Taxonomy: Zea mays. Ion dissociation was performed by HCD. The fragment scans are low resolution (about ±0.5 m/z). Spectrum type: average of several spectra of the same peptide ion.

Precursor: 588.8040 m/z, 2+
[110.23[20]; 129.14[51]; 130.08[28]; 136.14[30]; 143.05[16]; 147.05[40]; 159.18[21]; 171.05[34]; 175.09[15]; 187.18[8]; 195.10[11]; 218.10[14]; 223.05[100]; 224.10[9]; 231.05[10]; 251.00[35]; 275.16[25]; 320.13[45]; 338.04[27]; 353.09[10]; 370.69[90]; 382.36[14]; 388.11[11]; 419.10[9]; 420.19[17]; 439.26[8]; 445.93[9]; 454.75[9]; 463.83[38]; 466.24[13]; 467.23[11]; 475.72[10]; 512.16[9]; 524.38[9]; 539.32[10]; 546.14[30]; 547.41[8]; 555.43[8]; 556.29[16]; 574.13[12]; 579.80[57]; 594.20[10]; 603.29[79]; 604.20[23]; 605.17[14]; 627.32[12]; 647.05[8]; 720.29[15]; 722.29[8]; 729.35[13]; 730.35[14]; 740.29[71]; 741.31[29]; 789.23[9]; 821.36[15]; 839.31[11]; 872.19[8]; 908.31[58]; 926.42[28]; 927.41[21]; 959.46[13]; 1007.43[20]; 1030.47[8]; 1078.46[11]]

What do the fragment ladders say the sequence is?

The neutral mass of the precursor (m/z 588.8040, 2+) is 1175.593 Da.

y series (read from the C-terminus; start 19.018, water plus a proton):
y1 147.05: +128.03 = K/Q
y2 218.10: +71.05 = A
y3 275.16: +57.06 = G
y4 388.11: +112.95 = L/I
y6 546.14: +158.03 = a gap that could be A + S, or G + T
y7 603.29: +57.15 = G
y8 740.29: +137.00 = H
y9 839.31: +99.02 = V
y10 926.42: +87.11 = S
MH+ minus the last y ion: 250.18 = a gap that could be C + F, or C + M(+15.99), or H + L/I, or S + Y

b series (read from the N-terminus; start 1.007, a proton):
b2 251.00: +249.99 = a gap that could be C + F, or C + M(+15.99), or H + L/I, or S + Y
b3 338.04: +87.04 = S
b5 574.13: +236.09 = a gap that could be H + V
b? 789.23: +215.10 = a gap that could be K/Q + S, or N + T
b? 959.46: +170.23 = a gap that could be A + V, or G + L/I
b? 1030.47: +71.01 = A
From the final b ion to the full peptide (MH+, water subtracted): 128.12 = K/Q

Combined: [gap 249.99]SVHG[gap 158.03]LGA(K/Q). These steps give only the mass of each gap. I and L are not distinguished.

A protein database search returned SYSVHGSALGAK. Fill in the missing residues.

Gap 249.99 -> SY (250.095)
Gap 158.03 -> SA (158.069)
Peptide mass: 1175.593 Da (calculated).

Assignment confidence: confident
Assignments: y1 = 147.05; y2 = 218.10; y3 = 275.16; y4 = 388.11; y6 = 546.14; y7 = 603.29; y8 = 740.29; y8++ = 370.69; y9 = 839.31; y9++ = 420.19; y10 = 926.42; y10++ = 463.83; b2 = 251.00; b3 = 338.04; b5 = 574.13; b8 = 789.23; b10 = 959.46; b11 = 1030.47; y8-H2O = 722.29; y9-H2O = 821.36; b3-H2O = 320.13; b4-H2O = 419.10; a2 = 223.05; parent-H2O++ = 579.80; Y immonium = 136.14; y7 M+1 = 604.20; y8 M+1 = 741.31; y10 M+1 = 927.41